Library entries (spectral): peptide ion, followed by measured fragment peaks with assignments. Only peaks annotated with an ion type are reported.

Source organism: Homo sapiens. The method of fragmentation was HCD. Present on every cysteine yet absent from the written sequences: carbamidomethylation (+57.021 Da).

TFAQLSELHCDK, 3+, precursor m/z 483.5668
120.081 237 immonium F
129.102 77 y1-H2O
130.086 52 y1-NH3
147.113 64 y1
173.129 32 internal LS-CO
191.118 73 internal FA-CO
200.103 333 internal AQ
201.124 36 internal LS
214.156 53 internal QL-CO
217.083 32 internal SE
219.113 27 internal FA
221.129 999 a2
242.151 23 internal QL
249.124 135 b2
251.150 34 internal LH
262.140 46 y2
298.097 66 internal HC
312.156 50 internal LSE-H2O
313.189 33 internal AQL
330.166 25 internal LSE
336.662 28 y5^2
411.183 26 internal LHC
413.125 41 internal HCD
422.171 227 y3
444.698 54 y7^2
467.226 50 internal SELH
501.242 27 y8^2
526.210 24 internal LHCD
541.221 38 y4-H2O
556.264 58 y9-H2O^2
556.756 67 y9-NH3^2
559.230 260 y4
672.314 142 y5
783.349 29 y6-H2O
801.358 85 y6
870.384 23 y7-H2O
888.389 311 y7
1001.474 204 y8
1112.504 38 y9-NH3
How sure: high, 99%